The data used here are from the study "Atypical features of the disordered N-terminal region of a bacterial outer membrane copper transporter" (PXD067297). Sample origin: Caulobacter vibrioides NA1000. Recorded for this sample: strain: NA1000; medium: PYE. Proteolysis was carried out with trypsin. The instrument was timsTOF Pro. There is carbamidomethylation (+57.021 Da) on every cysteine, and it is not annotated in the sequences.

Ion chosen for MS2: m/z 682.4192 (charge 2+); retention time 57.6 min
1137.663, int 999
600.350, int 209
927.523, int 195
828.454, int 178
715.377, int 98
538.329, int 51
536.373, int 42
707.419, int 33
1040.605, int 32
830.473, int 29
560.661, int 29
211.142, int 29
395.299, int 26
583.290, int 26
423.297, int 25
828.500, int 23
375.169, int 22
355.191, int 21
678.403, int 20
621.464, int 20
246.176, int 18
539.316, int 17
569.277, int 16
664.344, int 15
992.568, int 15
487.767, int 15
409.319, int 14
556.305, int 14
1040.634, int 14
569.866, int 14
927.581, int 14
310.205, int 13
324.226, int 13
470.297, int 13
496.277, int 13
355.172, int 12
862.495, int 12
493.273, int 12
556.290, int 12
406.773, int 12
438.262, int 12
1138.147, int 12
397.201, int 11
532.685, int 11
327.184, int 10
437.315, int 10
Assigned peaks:
- 211.142: internal LP
- 246.176: y2
- 324.226: b3
- 355.172: internal PAW
- 437.315: b4
- 536.373: b5
- 600.350: y5
- 715.377: y6
- 828.454: y7
- 927.523: y8
- 1040.605: y9
- 1137.663: y10
Rank 1: LLPLVLDPAWVK
Posterior probability: 99%
Precursor mass error: -2.7 ppm | Share of listed intensity explained: 75% | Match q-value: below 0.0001 | Source protein: Aspartyl/glutamyl-tRNA(Asn/Gln) amidotransferase subunit B (gatB, Q9A5L1) | Location: 300-311 | Observed mass: 1362.824 Da | Peptide ends: one end was not made by the enzyme | Residues whose order the peaks leave open: P8-W10, V11-K12